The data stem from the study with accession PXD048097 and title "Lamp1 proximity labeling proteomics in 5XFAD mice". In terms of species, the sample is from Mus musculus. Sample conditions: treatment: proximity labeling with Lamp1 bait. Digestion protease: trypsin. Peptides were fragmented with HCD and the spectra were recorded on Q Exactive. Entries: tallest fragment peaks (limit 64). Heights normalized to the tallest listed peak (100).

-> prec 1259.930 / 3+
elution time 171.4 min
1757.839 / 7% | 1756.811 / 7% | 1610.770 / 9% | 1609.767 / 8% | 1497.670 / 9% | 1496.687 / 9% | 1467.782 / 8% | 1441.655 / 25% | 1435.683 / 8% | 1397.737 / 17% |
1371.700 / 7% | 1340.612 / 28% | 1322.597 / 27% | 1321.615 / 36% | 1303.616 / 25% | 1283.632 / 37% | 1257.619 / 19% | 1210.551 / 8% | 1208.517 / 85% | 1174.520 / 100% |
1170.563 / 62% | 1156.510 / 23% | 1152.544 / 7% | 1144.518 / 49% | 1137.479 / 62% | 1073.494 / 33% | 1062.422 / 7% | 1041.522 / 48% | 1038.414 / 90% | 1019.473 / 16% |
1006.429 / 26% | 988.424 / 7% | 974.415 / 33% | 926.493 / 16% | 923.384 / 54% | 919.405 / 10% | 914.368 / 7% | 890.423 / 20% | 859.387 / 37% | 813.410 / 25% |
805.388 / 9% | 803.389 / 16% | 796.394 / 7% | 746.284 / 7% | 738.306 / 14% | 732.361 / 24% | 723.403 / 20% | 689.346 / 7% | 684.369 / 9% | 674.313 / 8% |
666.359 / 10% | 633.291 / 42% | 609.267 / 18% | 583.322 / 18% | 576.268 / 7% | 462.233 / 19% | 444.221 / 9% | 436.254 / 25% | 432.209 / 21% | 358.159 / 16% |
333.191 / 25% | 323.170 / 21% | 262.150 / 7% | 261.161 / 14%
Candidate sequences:
1. FILGEEDDSPAPPQLFTELDELLAVDGQEM[Oxidation]EWK (99%)
Bond coverage: 16 of 32
Protein: Electrogenic sodium bicarbonate cotransporter 1 (Slc4a4, O88343)
Position in protein: 94-126
Taxon: Mus musculus
Measured neutral mass: 3776.768 Da
Order not shown by the fragments: F1-I2, L3-E6, P10-A11, P12-Q14, F16-L22, G27-Q28, W32-K33
Marked peaks:
ion	m/z
b2	261.161
int(PPQ)	323.170
y2	333.191
int(ELD)	358.159
int(PPQL)	436.254
y3-H2O	444.221
y3	462.233
int(PPQLF)	583.322
y4	609.267
y5-CH4SO	674.313
int(PPQLFT)	684.369
b6	689.346
y5	738.306
y7-CH4SO	859.387
b8	919.405
y7	923.384
y8-CH4SO	974.415
b9-H2O	988.424
b9	1006.429
y8	1038.414
y9	1137.479
y10-CH4SO	1144.518
b11-H2O	1156.510
b11	1174.520
y10	1208.517
y11	1321.615
b14	1496.687
b15	1609.767
b15 isotope	1610.770